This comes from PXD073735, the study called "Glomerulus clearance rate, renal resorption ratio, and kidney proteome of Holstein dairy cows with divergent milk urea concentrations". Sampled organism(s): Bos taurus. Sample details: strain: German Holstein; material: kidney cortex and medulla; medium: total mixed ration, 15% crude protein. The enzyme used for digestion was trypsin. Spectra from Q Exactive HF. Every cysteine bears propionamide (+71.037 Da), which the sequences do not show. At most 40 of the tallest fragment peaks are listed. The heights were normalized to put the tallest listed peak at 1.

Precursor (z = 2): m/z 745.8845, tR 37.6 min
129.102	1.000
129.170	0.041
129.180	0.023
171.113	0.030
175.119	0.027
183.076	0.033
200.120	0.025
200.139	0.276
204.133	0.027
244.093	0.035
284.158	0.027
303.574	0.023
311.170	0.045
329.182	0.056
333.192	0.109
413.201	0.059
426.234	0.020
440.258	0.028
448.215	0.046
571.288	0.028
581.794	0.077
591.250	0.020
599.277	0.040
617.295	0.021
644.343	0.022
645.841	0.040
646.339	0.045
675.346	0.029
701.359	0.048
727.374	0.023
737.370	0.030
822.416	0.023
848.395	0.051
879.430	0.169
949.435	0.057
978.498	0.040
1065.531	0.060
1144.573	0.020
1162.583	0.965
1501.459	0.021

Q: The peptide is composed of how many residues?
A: Residue count: 14.

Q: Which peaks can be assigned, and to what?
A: 175.119 = y1 +R, 675.346 = y6, 822.416 = y7 +F, 879.430 = y8 +G, 978.498 = y9 +V, 1065.531 = y10 +S, 1162.583 = y11 +P, 581.794 = y11^2, 645.841 = y12^2 +K, 329.182 = b3 +[+42.0106]-SAK, 426.234 = b4 +P, 1144.573 = y11-H2O, 183.076 = b2-H2O, 311.170 = b3-H2O, 737.370 = precursor-NH3^2, 200.139 = int(AK), 244.093 = int(NE), 284.158 = int(PSV), 646.339 = y12^2 M+1

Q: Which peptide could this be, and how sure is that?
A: [+42.0106]-SAKPSVGFVNEASR
How sure: 0.99
Alternative assignments: none found

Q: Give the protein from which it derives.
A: Mitochondrial 2-oxodicarboxylate carrier (SLC25A21, A0JN87), residues 2 to 15.

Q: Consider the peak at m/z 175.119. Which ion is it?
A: The identity of the m/z 175.119 peak is y1: the last residue (R), charge 1+.